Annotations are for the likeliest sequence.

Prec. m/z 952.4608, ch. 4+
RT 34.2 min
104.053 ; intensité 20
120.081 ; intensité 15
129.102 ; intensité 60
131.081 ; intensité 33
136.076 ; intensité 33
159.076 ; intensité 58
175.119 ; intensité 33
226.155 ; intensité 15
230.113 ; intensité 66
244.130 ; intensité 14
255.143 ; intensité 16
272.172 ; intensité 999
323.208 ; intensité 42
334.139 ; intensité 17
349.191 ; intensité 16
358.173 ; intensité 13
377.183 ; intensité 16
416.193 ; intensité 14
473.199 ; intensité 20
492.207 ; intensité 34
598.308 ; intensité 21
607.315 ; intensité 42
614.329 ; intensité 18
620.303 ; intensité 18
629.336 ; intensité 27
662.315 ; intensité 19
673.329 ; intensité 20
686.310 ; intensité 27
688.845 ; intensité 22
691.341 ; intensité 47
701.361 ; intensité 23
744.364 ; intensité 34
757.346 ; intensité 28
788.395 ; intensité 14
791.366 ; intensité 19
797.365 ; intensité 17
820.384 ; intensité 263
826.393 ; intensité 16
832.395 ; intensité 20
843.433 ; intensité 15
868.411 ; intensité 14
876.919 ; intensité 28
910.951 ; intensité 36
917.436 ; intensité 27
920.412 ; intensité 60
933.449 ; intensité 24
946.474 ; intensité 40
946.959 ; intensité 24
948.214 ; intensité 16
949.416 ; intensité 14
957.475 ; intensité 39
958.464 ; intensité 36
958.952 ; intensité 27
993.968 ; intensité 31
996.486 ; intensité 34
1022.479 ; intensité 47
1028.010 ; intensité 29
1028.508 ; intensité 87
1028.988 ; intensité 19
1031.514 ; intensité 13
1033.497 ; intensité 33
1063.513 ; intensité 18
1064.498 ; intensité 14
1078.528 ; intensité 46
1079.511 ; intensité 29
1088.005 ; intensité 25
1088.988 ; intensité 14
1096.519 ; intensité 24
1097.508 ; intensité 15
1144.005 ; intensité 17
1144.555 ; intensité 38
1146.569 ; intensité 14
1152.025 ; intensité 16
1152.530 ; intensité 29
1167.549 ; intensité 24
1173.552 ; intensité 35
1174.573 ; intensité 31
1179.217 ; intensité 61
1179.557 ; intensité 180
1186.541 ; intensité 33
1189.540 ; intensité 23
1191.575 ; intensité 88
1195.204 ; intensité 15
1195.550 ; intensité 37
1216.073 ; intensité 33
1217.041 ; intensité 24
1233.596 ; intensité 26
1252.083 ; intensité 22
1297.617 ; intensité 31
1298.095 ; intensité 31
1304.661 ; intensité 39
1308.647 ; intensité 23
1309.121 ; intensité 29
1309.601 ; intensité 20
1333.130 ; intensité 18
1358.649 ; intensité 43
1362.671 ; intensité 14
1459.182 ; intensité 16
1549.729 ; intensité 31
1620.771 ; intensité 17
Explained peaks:
y1 175.119
y2 272.172
y5 629.336
y6 744.364
y7 843.433
y8 957.475
y9 1028.508
y10 1191.575
y11 1304.661
y16++ 910.951
y17++ 946.474
y18++ 1028.010
y19++ 1078.528
y22++ 1216.073
y23++ 1297.617
y24++ 1333.130
y27+++ 996.486
b2 159.076
b3 230.113
b4 377.183
b5 492.207
b6 620.303
b7 691.341
b8 820.384
b9 917.436
b12++ 607.315
b13++ 688.845
b16++ 826.393
b17++ 876.919
b19++ 993.968
b20++ 1022.479
b21++ 1088.005
b22++ 1152.025
b23++ 1195.550
b23+++ 797.365
b24++ 1252.083
b33+++ 1179.217
y2-NH3 255.143
y28-H2O++ 1549.729
b7-H2O 673.329
b12-H2O++ 598.308
b17-NH3++ 868.411
b23-H2O++ 1186.541
a2 131.081
internal PK 226.155
internal DK 244.130
internal PPK 323.208
internal AFD 334.139
internal DKN 358.173
internal DKND 473.199
internal PPKAYG 614.329
immonium M 104.053
immonium F 120.081
immonium Y 136.076
b22++ isotope 1152.530
b33+++ isotope 1179.557
Putative IDs:
1. SAAFDKAEPPKAYGSMTYAGMQSLIYANVDKNDPR	99%
PTMs: none
Molecular formula: C167H256N44O54S2
Monoisotopic mass: 3805.8080 Da
Precursor error: +1.6 ppm
Matched intensity: 75%
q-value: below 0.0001
From protein: Cycloartenol synthase-like protein (Amuc_0525, B2UNZ3)
Position in protein: 254-288
Taxon: Akkermansia muciniphila
Order taken from the database: S1-A2, P10-K11, G14-M16, K31-D33

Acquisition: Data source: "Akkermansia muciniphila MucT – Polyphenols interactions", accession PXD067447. Sampled organism(s): Akkermansia muciniphila ATCC BAA-835. Experimental condition: strain: MucT (ATCC BAA-835); material: cells; medium: basal medium; treatment: vehicle control; time: 12 h. Peptides were generated by digestion with trypsin. Which instrument and fragmentation? Orbitrap Exploris 480 and HCD.